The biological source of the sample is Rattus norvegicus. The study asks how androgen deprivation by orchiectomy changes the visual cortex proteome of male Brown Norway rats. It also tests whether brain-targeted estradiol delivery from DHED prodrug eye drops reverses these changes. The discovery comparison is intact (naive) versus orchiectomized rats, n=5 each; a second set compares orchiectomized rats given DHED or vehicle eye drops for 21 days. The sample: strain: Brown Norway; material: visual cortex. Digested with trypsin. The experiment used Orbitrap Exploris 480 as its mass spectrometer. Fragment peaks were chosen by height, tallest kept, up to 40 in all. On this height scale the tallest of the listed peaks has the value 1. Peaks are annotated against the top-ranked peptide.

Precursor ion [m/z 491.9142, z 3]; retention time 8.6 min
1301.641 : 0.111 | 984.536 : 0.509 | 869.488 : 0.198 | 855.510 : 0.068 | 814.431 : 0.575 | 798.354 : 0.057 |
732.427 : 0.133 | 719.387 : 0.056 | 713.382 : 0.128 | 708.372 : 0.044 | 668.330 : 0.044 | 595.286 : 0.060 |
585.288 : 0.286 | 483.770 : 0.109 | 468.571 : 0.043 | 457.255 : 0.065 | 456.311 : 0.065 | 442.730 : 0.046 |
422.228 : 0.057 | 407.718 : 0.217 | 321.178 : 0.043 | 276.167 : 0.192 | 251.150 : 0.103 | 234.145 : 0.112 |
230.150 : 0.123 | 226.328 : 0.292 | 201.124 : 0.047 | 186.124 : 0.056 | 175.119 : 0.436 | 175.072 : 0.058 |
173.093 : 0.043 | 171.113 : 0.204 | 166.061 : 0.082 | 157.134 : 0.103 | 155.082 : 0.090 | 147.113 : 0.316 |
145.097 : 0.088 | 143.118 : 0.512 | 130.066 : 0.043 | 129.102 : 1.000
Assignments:
- 147.113: y1+ +K
- 234.145: y2+ +S
- 719.387: y6+
- 1301.641: y11+
- 173.093: b2+ +AT
- 129.102: y1-H2O+
- 155.082: b2-H2O+
- 145.097: a2+
Putative peptide: ATGKEMHGKNWSK
Confidence in the match: high
Monoisotopic mass: 1472.7194 Da | Error: +0.9 ppm | Share of listed intensity explained: 27% | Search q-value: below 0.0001 | Organism: Rattus norvegicus
Further peaks fit a co-eluting peptide: IHETNLKK, 2+, precursor 491.79. Ions: b2+ 251.150, b5+ 595.286, b6+ 708.372, y6+ 732.427, y7+ 869.488